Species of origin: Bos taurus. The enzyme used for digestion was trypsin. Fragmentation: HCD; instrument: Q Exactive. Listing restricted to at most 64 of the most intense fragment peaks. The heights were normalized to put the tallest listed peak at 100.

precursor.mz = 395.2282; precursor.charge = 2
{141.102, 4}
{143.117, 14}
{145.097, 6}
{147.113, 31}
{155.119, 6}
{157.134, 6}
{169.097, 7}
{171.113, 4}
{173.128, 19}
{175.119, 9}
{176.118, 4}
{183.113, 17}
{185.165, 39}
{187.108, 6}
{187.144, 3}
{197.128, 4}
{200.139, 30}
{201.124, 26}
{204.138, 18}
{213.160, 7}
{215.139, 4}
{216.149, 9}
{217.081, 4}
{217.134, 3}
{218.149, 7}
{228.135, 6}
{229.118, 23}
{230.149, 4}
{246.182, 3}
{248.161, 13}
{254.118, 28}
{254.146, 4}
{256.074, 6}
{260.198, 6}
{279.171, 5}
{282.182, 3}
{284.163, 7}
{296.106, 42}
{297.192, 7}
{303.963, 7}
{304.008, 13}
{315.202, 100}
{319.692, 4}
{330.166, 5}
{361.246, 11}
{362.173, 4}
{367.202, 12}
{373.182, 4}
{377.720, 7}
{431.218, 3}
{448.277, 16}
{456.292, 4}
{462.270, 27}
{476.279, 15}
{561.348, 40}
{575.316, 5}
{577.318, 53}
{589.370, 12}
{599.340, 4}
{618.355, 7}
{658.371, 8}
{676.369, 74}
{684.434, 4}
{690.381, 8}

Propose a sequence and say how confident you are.
1. IDVFPAK	very high

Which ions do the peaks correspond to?
- 147.11: y(1)
- 218.15: y(2)
- 315.20: y(3)
- 462.27: y(4)
- 676.37: y(6)
- 229.12: b(2)
- 200.14: y(2)-H2O
- 297.19: y(3)-H2O
- 201.12: a(2)
- 362.17: internal-DVF

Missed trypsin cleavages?
The peptide contains none.

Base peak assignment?
m/z: 315.202 | Ion: y(3) | Description: the last 3 residues (PAK), charge 1+

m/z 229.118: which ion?
The signal at m/z 229.118 corresponds to b(2), namely the first 2 residues (ID), charge 1+.

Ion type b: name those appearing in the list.
b2.